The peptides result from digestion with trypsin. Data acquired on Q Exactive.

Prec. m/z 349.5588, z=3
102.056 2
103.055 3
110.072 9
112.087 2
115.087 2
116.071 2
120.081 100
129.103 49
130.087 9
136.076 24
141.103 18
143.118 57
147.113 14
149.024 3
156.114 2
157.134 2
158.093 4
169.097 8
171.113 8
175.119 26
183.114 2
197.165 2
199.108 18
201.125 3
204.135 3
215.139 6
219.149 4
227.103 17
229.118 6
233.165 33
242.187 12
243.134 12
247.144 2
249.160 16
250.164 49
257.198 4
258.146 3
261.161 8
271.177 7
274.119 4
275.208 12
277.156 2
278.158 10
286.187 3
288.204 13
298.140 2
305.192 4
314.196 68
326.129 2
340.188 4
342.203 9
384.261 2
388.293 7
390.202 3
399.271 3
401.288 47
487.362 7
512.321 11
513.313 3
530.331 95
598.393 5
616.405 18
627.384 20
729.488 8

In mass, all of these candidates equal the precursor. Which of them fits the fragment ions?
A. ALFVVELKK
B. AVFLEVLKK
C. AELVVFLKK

B, namely AVFLEVLKK. Matched b and y ions: 5 for A, 7 for B and 3 for C.

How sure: 99%
Fragment ions:
imm(F)	120.081
a2	143.118
y1-H2O	129.103
y5	616.405
y1	147.113
y2	275.208
int LEV	342.203
y1-NH3	130.087
b2	171.113
y6	729.488
y4	487.362
y3	388.293
y5-H2O	598.393
y2-H2O	257.198
int FLE	390.202
imm(E)	102.056